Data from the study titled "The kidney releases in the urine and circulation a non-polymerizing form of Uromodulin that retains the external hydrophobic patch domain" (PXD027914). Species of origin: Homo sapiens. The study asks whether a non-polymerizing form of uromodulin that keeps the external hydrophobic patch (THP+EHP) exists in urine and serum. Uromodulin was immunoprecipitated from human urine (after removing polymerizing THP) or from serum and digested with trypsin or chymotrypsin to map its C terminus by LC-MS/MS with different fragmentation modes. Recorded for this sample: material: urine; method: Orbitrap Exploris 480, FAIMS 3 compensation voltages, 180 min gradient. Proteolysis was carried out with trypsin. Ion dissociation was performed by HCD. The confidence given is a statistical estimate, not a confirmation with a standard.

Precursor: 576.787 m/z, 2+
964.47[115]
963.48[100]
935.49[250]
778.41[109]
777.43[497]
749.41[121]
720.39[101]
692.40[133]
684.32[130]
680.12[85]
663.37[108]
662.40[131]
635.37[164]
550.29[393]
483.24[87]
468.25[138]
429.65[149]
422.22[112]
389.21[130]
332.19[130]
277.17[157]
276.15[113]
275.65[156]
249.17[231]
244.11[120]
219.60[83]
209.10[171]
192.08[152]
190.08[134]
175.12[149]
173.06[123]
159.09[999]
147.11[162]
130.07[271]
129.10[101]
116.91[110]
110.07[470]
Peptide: RGHAQLGGWNG (confident, 99%)
Share of listed intensity explained: 54%
Bond coverage: 6 of 10
Protein: Arylsulfatase F (ARSF, P54793)
Taxon: Homo sapiens
Precursor neutral mass: 1151.559 Da
Cleavage: one end was not made by the enzyme
Order not shown by the fragments: R1-A4, N10-G11
Peak assignments:
964.47[115] [b9 isotope]
963.48[100] [b9]
935.49[250] [a9]
778.41[109] [?]
777.43[497] [?]
749.41[121] [?]
720.39[101] [b7]
692.40[133] [a7]
684.32[130] [?]
680.12[85] [?]
663.37[108] [b6]
662.40[131] [?]
635.37[164] [?]
550.29[393] [b5]
483.24[87] [?]
468.25[138] [?]
429.65[149] [?]
422.22[112] [b4]
389.21[130] [b8++]
332.19[130] [b6++]
277.17[157] [?]
276.15[113] [?]
275.65[156] [b5++]
249.17[231] [?]
244.11[120] [internal-GW]
219.60[83] [?]
209.10[171] [internal-HA]
192.08[152] [?]
190.08[134] [y2]
175.12[149] [?]
173.06[123] [y2-NH3]
159.09[999] [imm(W)]
147.11[162] [?]
130.07[271] [?]
129.10[101] [?]
116.91[110] [?]
110.07[470] [imm(H)]